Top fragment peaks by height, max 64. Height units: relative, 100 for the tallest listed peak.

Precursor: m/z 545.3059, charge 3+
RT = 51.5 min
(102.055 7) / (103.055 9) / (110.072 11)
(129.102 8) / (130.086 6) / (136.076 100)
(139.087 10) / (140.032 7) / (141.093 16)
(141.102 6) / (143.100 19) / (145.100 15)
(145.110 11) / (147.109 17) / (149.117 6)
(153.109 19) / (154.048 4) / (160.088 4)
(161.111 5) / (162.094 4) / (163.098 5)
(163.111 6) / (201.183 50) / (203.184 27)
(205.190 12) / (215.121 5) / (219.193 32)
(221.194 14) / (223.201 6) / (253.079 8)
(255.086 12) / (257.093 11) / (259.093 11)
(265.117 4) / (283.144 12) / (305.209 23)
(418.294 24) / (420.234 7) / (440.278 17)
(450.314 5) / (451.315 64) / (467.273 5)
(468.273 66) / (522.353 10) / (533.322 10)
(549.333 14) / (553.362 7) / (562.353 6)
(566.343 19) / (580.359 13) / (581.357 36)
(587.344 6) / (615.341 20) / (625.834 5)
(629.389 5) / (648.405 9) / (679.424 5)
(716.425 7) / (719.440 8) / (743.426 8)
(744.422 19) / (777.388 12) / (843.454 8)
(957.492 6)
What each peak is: 102.055 E immonium, 136.076 Y immonium, 305.209 tag ion, 440.278 a1, 451.315 y1, 468.273 b1, 553.362 a2, 562.353 y2-H2O, 580.359 y2, 581.357 b2, 716.425 a3, 743.426 y3, 744.422 b3
Proposed peptide: [iTRAQ8plex]-YIYFYEK[iTRAQ8plex]
Confidence in the match: 0.98
Other possibilities: n/a
PTMs: an iTRAQ 8-plex tag on the N-terminus and an iTRAQ 8-plex tag on K7 | Formula: C67[13C]14H116N14[15N]2O19 | Theoretical neutral mass: 1632.9013 Da | Error: -3.3 ppm | Cleavages seen: 6 of 6 | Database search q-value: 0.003 | From protein: Vacuolar protein sorting-associated protein 35 (VPS35, Q96QK1) | Observed mass: 1632.896 Da | Order not shown by the fragments: none

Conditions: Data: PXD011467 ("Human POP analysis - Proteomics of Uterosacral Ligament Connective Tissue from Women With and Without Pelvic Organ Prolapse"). This sample is of Homo sapiens origin. Sample conditions: material: uterosacral ligament connective tissue. Protease: trypsin. Analysis was carried out on Q Exactive.